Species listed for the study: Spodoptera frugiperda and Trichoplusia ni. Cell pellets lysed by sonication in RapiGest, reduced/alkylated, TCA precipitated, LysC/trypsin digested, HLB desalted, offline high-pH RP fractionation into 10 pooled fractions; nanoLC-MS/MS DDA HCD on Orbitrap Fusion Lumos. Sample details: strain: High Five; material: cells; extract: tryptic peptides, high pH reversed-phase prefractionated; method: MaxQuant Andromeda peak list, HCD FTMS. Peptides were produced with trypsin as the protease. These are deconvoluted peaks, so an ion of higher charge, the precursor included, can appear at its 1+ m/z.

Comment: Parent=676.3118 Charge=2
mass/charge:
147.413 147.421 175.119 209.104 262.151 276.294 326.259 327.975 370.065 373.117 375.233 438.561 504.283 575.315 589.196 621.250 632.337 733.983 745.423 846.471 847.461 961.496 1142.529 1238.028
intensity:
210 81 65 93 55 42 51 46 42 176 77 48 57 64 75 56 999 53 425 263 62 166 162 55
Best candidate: ENM[+15.9949]DTLGAEISR
P(correct): 0.99
Other possibilities: nothing close
Modifications: oxidation on M3; Molecular formula: C53H90N16O23S; Theoretical neutral mass: 1350.6085 Da; Share of listed intensity explained: 71%; Cleavages seen: 9 of 11; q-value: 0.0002; Measured neutral mass: 1350.609 Da; Order taken from the database: E1-M3
Fragment matches: 175.12 is y1+ | 262.15 is y2+ | 375.23 is y3+ | 504.28 is y4+ | 575.32 is y5+ | 632.34 is y6+ | 745.42 is y7+ | 846.47 is y8+ | 961.50 is y9+ | 373.12 is b3-H2O+ | 589.20 is b5-H2O+